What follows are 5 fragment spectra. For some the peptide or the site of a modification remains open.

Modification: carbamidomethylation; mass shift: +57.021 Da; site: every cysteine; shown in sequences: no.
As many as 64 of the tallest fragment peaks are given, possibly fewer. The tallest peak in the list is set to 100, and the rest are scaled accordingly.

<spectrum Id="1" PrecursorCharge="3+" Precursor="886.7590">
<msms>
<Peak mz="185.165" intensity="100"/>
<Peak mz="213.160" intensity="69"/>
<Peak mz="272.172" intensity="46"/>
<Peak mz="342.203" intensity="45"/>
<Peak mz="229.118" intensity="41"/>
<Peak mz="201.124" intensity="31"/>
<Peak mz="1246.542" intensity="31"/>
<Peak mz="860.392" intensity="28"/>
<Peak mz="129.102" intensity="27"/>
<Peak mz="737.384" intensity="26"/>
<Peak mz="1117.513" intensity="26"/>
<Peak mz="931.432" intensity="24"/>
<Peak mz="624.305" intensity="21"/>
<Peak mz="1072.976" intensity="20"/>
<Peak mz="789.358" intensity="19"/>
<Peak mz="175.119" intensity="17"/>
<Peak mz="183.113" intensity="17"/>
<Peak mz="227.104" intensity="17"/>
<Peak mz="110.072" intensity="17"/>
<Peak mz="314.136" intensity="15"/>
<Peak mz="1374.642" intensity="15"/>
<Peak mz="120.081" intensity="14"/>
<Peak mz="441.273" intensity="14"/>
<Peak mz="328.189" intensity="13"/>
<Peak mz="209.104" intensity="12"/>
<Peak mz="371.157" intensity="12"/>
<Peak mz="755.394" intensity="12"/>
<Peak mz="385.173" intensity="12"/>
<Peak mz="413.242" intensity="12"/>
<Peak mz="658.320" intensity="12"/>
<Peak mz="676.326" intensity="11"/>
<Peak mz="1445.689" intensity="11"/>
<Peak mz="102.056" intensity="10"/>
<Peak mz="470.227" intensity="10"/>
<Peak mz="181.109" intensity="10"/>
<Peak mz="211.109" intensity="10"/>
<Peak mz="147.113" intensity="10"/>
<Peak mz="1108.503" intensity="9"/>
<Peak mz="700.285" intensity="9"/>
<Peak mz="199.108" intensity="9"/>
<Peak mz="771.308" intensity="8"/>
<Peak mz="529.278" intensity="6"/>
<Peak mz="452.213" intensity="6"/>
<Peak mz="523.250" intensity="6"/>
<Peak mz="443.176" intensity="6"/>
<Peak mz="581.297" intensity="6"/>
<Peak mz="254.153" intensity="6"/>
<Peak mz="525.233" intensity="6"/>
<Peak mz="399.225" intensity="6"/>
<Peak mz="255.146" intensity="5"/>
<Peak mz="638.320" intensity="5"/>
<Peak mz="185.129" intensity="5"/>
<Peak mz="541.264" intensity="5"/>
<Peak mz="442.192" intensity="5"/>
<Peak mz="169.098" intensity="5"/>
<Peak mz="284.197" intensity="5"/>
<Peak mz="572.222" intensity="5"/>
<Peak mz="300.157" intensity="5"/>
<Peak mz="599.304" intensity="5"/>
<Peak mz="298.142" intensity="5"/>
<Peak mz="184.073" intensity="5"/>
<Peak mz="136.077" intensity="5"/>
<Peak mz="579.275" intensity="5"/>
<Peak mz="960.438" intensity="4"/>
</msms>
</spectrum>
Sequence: not identified

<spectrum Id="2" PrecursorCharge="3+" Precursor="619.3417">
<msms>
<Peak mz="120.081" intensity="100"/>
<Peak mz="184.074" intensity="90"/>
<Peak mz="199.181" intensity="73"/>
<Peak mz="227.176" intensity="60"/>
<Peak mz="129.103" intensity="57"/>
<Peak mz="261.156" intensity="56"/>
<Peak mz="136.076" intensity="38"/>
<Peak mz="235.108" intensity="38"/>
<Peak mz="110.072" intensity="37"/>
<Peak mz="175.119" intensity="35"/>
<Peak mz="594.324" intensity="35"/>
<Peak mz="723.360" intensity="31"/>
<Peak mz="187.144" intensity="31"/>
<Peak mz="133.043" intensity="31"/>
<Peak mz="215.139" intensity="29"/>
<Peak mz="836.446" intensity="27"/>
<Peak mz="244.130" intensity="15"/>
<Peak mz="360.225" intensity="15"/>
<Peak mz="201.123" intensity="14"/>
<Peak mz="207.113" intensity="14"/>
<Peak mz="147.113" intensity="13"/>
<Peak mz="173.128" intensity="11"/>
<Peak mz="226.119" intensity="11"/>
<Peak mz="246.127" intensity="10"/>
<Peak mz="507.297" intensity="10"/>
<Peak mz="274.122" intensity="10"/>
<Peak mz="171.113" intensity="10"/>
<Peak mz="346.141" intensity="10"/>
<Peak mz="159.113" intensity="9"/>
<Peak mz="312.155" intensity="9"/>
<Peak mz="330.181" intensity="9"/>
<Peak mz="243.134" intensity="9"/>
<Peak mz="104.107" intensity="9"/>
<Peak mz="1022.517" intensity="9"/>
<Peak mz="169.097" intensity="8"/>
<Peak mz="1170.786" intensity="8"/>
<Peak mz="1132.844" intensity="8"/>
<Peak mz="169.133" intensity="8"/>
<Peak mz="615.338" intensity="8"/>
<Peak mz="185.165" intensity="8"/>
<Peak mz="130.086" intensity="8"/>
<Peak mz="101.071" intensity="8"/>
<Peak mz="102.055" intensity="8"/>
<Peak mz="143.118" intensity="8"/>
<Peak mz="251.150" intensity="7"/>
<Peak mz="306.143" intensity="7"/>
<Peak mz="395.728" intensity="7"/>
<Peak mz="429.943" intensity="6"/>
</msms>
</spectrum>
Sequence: unidentified

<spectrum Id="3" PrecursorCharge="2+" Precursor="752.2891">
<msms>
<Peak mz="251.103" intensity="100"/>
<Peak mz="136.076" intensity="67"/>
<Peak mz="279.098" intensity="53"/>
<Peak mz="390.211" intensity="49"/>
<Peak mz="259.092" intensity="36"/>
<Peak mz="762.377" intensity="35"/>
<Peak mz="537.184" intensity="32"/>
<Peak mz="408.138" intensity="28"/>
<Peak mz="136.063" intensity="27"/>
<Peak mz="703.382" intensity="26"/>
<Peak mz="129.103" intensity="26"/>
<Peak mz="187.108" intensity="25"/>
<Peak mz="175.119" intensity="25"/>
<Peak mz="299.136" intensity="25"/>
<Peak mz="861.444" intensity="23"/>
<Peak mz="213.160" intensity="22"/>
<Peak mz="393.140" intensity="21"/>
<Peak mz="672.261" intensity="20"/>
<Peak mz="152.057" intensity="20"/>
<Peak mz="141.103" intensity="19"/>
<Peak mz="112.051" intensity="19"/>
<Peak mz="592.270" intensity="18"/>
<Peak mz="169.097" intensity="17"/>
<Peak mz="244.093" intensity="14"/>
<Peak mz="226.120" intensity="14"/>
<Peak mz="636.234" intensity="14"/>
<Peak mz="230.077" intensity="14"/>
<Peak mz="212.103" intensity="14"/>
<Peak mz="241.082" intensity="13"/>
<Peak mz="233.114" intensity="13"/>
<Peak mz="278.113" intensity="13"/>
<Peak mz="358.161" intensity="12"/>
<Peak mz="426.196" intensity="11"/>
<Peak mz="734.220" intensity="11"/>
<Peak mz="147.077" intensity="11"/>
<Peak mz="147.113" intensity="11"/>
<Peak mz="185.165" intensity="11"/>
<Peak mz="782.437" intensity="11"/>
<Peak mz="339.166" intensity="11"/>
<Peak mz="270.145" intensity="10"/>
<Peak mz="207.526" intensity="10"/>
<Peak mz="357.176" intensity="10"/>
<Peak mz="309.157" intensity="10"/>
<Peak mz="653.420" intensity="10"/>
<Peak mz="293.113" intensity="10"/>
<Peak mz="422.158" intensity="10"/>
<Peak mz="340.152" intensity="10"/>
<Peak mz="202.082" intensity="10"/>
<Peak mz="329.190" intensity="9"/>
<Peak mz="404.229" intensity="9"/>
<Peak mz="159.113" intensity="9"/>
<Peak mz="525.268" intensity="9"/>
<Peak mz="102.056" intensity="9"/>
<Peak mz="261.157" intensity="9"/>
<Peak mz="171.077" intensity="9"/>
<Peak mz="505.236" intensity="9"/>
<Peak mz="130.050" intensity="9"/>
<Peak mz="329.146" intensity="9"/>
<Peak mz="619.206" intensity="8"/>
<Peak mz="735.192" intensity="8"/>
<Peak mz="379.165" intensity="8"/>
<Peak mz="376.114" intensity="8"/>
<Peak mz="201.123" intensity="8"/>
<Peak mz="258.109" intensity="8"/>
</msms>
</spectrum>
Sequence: unidentified

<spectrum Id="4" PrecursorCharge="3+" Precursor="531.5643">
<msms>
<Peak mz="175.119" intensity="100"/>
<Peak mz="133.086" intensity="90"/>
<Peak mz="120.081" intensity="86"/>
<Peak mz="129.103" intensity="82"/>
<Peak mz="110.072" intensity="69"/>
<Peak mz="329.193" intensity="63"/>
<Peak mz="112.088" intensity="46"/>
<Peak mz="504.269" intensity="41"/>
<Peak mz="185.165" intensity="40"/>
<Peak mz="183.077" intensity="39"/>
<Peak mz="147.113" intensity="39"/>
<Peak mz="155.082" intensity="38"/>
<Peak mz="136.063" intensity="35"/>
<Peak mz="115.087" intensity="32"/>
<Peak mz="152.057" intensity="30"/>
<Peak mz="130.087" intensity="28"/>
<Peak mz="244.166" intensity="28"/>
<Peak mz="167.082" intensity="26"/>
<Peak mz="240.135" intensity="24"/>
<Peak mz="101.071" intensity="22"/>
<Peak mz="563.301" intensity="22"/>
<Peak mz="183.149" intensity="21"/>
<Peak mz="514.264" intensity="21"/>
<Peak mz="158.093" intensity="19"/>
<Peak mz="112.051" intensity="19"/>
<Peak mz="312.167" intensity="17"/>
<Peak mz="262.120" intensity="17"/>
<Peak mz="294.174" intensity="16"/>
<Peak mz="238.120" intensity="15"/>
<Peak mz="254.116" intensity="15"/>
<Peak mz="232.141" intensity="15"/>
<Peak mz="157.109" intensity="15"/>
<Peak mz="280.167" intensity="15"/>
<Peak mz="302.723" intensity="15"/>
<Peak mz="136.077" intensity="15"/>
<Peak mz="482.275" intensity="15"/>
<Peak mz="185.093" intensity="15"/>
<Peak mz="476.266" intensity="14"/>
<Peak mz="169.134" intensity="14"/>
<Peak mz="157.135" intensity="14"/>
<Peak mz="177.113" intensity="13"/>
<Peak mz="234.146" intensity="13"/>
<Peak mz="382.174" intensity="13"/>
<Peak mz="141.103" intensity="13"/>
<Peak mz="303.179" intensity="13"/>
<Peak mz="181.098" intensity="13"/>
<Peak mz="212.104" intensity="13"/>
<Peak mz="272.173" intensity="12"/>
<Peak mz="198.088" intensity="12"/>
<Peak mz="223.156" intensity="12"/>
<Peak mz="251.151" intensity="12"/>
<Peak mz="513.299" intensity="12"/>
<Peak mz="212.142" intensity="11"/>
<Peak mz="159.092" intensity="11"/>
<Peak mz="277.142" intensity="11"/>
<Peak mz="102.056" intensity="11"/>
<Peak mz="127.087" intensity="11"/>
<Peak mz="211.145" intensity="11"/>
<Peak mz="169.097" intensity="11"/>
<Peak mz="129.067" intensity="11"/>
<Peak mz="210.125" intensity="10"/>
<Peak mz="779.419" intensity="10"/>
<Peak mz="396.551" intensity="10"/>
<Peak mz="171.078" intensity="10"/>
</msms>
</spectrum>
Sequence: not identified

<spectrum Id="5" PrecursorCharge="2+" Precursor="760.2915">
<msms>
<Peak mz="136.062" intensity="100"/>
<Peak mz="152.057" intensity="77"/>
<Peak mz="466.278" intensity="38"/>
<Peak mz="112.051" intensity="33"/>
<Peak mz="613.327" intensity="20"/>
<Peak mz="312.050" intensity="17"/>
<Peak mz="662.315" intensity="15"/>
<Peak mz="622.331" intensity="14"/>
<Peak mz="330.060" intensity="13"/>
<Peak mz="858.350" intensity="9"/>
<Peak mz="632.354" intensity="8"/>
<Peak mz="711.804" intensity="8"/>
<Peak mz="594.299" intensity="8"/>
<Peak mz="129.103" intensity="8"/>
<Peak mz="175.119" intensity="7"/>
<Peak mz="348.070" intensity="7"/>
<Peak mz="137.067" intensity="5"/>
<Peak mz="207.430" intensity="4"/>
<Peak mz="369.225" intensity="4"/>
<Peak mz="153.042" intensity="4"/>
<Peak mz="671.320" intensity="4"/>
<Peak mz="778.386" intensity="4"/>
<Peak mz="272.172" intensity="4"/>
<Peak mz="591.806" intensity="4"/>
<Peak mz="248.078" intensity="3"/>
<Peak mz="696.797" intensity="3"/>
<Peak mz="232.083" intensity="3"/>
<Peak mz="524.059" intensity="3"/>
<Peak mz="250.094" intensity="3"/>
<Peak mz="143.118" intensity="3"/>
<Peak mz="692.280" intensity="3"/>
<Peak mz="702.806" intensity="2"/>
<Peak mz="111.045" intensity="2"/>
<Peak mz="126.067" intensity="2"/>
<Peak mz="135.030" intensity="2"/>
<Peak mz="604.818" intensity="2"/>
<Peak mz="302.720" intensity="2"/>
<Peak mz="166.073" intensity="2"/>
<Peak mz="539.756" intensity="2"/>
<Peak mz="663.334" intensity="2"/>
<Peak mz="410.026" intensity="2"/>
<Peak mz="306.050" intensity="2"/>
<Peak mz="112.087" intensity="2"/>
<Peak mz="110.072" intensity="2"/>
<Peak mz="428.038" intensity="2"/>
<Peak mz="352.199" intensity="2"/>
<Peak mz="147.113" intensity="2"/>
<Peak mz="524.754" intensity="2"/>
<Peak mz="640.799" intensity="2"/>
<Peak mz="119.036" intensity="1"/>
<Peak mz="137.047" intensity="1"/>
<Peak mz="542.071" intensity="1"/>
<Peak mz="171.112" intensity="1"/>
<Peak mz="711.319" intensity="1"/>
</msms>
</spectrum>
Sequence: unassigned

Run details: The biological material was derived from Neurospora crassa. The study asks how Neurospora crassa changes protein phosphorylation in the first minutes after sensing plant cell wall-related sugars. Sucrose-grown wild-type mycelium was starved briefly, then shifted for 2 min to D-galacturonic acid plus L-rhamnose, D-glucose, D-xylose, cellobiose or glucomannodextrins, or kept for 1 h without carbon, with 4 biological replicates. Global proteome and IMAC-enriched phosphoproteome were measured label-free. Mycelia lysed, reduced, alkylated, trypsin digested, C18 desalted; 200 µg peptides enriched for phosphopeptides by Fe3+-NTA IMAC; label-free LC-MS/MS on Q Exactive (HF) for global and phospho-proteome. Digestion: trypsin.